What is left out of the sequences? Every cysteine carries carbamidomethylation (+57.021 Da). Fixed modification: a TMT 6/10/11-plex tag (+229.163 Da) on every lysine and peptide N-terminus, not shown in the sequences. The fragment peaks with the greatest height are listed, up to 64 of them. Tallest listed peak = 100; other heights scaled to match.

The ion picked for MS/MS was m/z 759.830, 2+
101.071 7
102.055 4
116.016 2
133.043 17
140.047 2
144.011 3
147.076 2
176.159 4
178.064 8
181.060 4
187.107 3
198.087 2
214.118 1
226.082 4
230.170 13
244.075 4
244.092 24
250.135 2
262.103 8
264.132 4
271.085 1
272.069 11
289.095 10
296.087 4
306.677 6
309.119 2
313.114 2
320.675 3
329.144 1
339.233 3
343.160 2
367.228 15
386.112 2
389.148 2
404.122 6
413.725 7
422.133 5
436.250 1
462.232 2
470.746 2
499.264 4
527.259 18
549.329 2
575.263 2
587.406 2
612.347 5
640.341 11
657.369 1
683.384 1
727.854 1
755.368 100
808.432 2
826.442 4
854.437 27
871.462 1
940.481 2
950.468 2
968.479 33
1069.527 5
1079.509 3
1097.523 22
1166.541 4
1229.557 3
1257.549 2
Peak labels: y(2) = 262.103; y(3) = 422.133; b(1) = 367.228; b(2) = 527.259; b(3) = 640.341; b(4) = 755.368; b(5) = 854.437; b(6) = 968.479; b(7) = 1097.523; b(8) = 1257.549; y(2)-H2O = 244.092; y(3)-H2O = 404.122; b(6)-H2O = 950.468; b(7)-H2O = 1079.509; a(1) = 339.233; a(2) = 499.264; a(3) = 612.347; a(5) = 826.442; a(6) = 940.481; a(7) = 1069.527; a(8) = 1229.557; VN internal = 214.118; CQ internal = 289.095; DVN internal = 329.144; VNE internal = 343.160; CID internal = 389.148; imm(Q) = 101.071; imm(E) = 102.055; imm(C(cam)) = 133.043; whole tag = 230.170
Candidate sequences:
1) HCIDVNECQD - 99%
Molecular formula: C57[13C]4H96N17[15N]O23S2 | Calculated mass: 1517.6442 Da | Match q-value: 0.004 | Specificity: one end was not made by the enzyme

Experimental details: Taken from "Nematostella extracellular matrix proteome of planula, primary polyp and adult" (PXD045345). Sampled organism(s): Nematostella vectensis. Digest: trypsin. The spectra were recorded on Q Exactive.